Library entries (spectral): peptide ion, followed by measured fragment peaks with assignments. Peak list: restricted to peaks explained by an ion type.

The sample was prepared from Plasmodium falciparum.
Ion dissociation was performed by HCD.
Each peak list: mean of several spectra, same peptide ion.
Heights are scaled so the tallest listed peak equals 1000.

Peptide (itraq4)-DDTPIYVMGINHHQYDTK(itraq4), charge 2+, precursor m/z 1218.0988
1586.785 82 y12
1487.722 157 y11
1356.682 191 y10
1339.656 48 y10-NH3
1186.574 187 y8
1169.550 107 y8-NH3
1136.544 74 b9
1079.527 62 b8
1072.531 360 y7
948.482 302 b7
935.473 588 y6
917.456 66 y6-H2O
849.413 578 b6
831.403 35 b6-H2O
821.418 219 a6
798.414 303 y5
781.390 172 y5-NH3
780.403 99 y5-H2O
686.349 791 b5
670.355 317 y4
668.340 69 b5-H2O
658.355 228 a5
573.265 157 b4
555.254 201 b4-H2O
544.216 105 HQYD internal
507.291 167 y3
476.212 812 b3
473.277 51 PIYV internal
458.201 529 b3-H2O
448.218 128 a3
392.264 1000 y2
375.164 785 b2
374.208 159 PIY internal
291.216 422 y1
275.126 45 HH internal
266.126 62 HQ internal
260.137 182 b1
211.145 104 PI internal
183.150 90 PI-CO internal
145.108 102 tag ion
136.076 41 immonium Y
110.072 102 immonium H
Reliability: 99%

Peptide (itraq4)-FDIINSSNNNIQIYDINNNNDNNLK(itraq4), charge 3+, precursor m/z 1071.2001
1376.688 86 b11
1263.604 148 b10
1246.579 69 b10-NH3
1203.580 171 y9
1186.550 129 y9-NH3
1149.560 82 b9
1089.536 132 y8
1035.518 82 b8
975.491 120 y7
958.464 67 y7-NH3
921.472 93 b7
903.465 83 b7-H2O
861.452 146 y6
834.446 172 b6
816.431 92 b6-H2O
747.415 632 b5
633.372 748 b4
632.383 304 y4
520.287 1000 b3
520.241 87 QIYD internal
518.341 227 y3
492.291 120 a3
456.216 62 NNNI internal
407.204 844 b2
404.298 352 y2
392.178 124 IYD internal
343.132 99 NNN internal
342.176 106 NNI internal
291.214 914 y1
279.095 145 YD internal
242.148 178 IQ internal
230.075 128 ND internal
229.116 99 DI internal
229.092 334 NN internal
228.133 183 IN internal
214.152 164 IQ-CO internal
202.080 106 NS internal
201.122 127 DI-CO internal
200.137 145 IN-CO internal
184.070 99 NS-H2O internal
145.107 230 tag ion
136.075 449 immonium Y
101.071 130 immonium Q
Reliability: 99%

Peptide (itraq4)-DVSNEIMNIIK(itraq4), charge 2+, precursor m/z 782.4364
1205.676 52 y9
1047.493 91 b8
933.449 65 b7
875.556 87 y6
802.413 190 b6
773.929 55 precursor-NH3²⁺
762.471 169 y5
745.442 132 y5-NH3
689.326 402 b5
661.333 59 a5
631.429 119 y4
560.283 135 b4
543.255 52 b4-NH3
517.385 107 y3
446.239 90 b3
428.228 71 b3-H2O
404.301 376 y2
373.224 134 y5-NH3²⁺
359.206 137 b2
359.177 66 IMN internal
331.212 87 a2
291.216 1000 y1
260.137 411 b1
246.092 59 MN internal
244.094 80 NE internal
228.135 55 NI internal
145.109 210 tag ion
102.055 65 immonium E
Reliability: 99%

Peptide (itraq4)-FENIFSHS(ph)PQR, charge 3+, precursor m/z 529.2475
882.453 53 b6
864.441 77 b6-H2O
854.453 62 a6
840.414 141 y7-H3PO4
795.420 103 b5
791.322 38 y6
693.345 367 y6-H3PO4
648.350 625 b4
620.355 212 a4
606.313 261 y5-H3PO4
567.232 45 y4
549.220 34 y4-H2O
544.771 109 b8-H3PO4²⁺
535.265 1000 b3
518.237 41 b3-NH3
507.270 70 a3
496.590 170 precursor-H3PO4³⁺
469.253 297 y4-H3PO4
421.222 128 b2
400.232 567 y3
396.165 42 y6²⁺
383.204 68 y3-NH3
382.221 40 y3-H2O
352.649 110 y5²⁺
347.177 58 y6-H3PO4²⁺
303.660 164 y5-H3PO4²⁺
292.179 172 b1
264.184 32 a1
228.135 40 NI internal
226.119 43 PQ internal
225.099 91 SH internal
207.088 51 SH-H2O internal
200.140 43 NI-CO internal
197.104 39 SH-CO internal
175.120 233 y1
158.093 33 y1-NH3
145.109 130 tag ion
110.072 424 immonium H
Reliability: 99%

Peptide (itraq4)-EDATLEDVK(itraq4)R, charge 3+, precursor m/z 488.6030
918.423 79 b7
903.547 60 y6
790.459 109 y5
661.416 85 y4
656.341 45 b5-H2O
644.392 37 y4-NH3
595.832 165 y9²⁺
561.268 151 b4
546.388 107 y3
543.257 245 b4-H2O
538.319 264 y8²⁺
502.800 105 y7²⁺
482.938 61 precursor-H2O³⁺ M+1
482.603 59 precursor-H2O³⁺
460.219 176 b3
452.276 87 y6²⁺
447.318 48 y2
389.182 249 b2
331.211 263 y4²⁺
273.698 965 y3²⁺
175.120 471 y1
158.093 65 y1-NH3
145.109 1000 tag ion
Reliability: 99%